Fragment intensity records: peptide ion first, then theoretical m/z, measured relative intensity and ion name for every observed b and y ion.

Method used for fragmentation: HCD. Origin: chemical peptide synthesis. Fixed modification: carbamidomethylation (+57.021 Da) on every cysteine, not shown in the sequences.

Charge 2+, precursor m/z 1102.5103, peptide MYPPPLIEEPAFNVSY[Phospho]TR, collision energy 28
* 295.111=40 b2
* 606.228=20 y4
* 812.438=10 b7
* 819.340=10 y6
* 858.406=50 y14++
* 906.932=260 y15++
* 955.458=999 y16++
* 1134.498=130 y9
* 1263.541=20 y10
* 1392.583=30 y11
* 1505.667=30 y12
* 1715.804=60 y14
* 1812.857=30 y15

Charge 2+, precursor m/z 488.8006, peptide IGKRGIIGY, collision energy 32
* 171.113=110 b2
* 182.081=569 y1
* 239.103=649 y2
* 299.208=360 b3
* 313.211=130 b6++
* 352.187=90 y3
* 369.753=390 b7++
* 398.264=100 b8++
* 403.748=70 y7++
* 432.259=290 y8++
* 455.309=60 b4
* 512.330=120 b5
* 625.414=999 b6
* 678.393=80 y6
* 738.498=599 b7
* 795.520=400 b8
* 806.488=120 y7
* 863.510=699 y8

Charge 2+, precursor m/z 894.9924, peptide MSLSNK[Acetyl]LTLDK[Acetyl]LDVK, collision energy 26
* 147.113=100 y1
* 219.080=90 b2
* 246.181=150 y2
* 332.164=50 b3
* 361.208=200 y3
* 419.196=70 b4
* 474.292=120 y4
* 533.239=110 b5
* 628.877=40 y10++
* 644.398=170 y5
* 685.898=60 y11++
* 703.344=180 b6
* 729.414=80 y12++
* 759.425=370 y6
* 785.956=110 y13++
* 816.428=80 b7
* 829.472=30 y14++
* 872.509=320 y7
* 917.476=40 b8
* 973.556=999 y8
* 1030.560=30 b9
* 1086.641=819 y9
* 1145.587=30 b10
* 1256.746=260 y10
* 1315.693=30 b11
* 1370.789=220 y11
* 1428.777=20 b12
* 1457.821=280 y12
* 1543.804=30 b13
* 1570.905=20 y13
* 1657.937=10 y14

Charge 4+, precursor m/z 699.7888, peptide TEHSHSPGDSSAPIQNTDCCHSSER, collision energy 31
* 175.119=90 y1
* 198.087=10 b5+++
* 228.098=20 b4++
* 231.098=70 b2
* 296.627=10 b5++
* 304.162=30 y2
* 308.146=20 y5++
* 340.143=30 b6++
* 368.156=70 b3
* 388.161=20 y6++
* 388.670=20 b7++
* 391.194=100 y3
* 417.180=40 b8++
* 455.188=50 b4
* 468.177=130 y7++
* 474.694=330 b9++
* 478.226=180 y4
* 518.210=200 b10++
* 525.690=90 y8++
* 535.224=679 y13+++
* 558.904=70 y14+++
* 561.726=200 b11++
* 576.214=110 y9++
* 592.247=100 b5
* 597.245=160 b12++
* 615.284=150 y5
* 633.235=210 y10++
* 645.771=70 b13++
* 679.279=320 b6
* 697.265=370 y11++
* 702.313=10 b14++
* 706.625=60 y19+++
* 753.807=190 y12++
* 775.315=90 y6
* 776.332=40 b7
* 781.322=10 y21+++
* 802.333=999 y13++
* 833.354=30 b8
* 837.852=100 y14++
* 856.019=10 y23+++
* 881.368=50 y15++
* 924.884=40 y16++
* 935.346=150 y7
* 948.381=80 b9
* 982.397=20 y17++
* 1010.908=20 y18++
* 1011.416=20 b19++
* 1035.413=30 b10
* 1050.373=140 y8
* 1059.434=30 y19++
* 1122.445=30 b11
* 1151.420=100 y9
* 1193.482=150 b12
* 1265.463=170 y10
* 1393.522=70 y11
* 1603.659=10 y13

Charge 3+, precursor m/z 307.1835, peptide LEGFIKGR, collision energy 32
* 175.119=599 y1
* 232.140=400 y2
* 237.163=80 y4++
* 300.155=40 b3
* 310.698=50 y5++
* 339.208=100 y6++
* 360.235=999 y3
* 473.319=599 y4
* 620.388=100 y5
* 677.409=90 y6

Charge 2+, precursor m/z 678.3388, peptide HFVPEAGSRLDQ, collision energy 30
* 147.076=90 y1
* 285.135=739 b2
* 384.203=400 b3
* 486.741=70 y9++
* 536.275=20 y10++
* 605.304=50 b11++
* 610.298=10 b5
* 675.342=30 y6
* 746.379=90 y7
* 875.422=30 y8
* 972.474=999 y9
* 1071.543=410 y10
* 1218.611=110 y11

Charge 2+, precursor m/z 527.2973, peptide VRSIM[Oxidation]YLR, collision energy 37
* 175.119=999 y1
* 256.177=166 b2
* 451.266=166 y3
* 603.328=166 b5
* 766.392=166 b6
* 798.418=166 y6

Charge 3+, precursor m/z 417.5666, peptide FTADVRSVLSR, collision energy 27
* 175.119=40 y1
* 249.123=70 b2
* 359.222=10 y6++
* 375.235=10 y3
* 408.756=869 y7++
* 435.187=10 b4
* 466.270=120 y8++
* 501.788=769 y9++
* 552.312=999 y10++
* 561.336=30 y5

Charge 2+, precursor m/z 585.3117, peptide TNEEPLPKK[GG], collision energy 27
* 216.098=290 b2
* 261.156=50 y1
* 345.140=230 b3
* 348.724=50 y5++
* 389.251=20 y2
* 474.183=240 b4
* 477.766=20 y7++
* 486.303=410 y3
* 571.236=10 b5
* 599.388=40 y4
* 684.320=60 b6
* 696.440=999 y5
* 825.483=130 y6
* 954.525=210 y7